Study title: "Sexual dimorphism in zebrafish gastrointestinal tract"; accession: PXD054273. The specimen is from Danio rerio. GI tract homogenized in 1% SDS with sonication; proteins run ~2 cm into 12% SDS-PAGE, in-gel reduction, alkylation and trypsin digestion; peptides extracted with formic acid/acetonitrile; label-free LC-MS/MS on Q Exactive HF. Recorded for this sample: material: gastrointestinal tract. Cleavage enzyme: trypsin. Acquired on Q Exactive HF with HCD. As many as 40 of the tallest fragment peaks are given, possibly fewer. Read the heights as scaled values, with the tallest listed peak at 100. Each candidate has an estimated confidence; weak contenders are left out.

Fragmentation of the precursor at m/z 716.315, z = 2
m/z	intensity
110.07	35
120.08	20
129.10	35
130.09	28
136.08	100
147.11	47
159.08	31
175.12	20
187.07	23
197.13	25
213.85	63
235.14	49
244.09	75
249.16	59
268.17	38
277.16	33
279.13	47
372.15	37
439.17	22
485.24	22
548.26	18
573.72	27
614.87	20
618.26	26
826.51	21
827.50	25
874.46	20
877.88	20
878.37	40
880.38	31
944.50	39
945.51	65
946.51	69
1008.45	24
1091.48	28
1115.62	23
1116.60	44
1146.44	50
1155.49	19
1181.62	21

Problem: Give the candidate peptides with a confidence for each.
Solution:
#1 YIM(ox)QYVSDHPY (confidence 99%)

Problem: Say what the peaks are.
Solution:
ion	m/z
imm. H	110.07
imm. Y	136.08
a2+	249.16
b2+	277.16
y2+	279.13
M(ox)QY internal	439.17
y5+	618.26
y7+	880.38
y8+	1008.45
y9-CH4SO+	1091.48
y9+	1155.49

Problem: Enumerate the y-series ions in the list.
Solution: y2, y5, y7, y8 and y9.

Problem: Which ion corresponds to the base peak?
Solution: m/z 136.08 is assigned as imm. Y, that is, the immonium ion of tyrosine.

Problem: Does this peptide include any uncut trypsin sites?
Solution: None were missed.

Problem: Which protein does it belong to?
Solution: Carboxypeptidase A2 (Pancreatic) (cpa2, Q6DHB8), residues 414 to 424.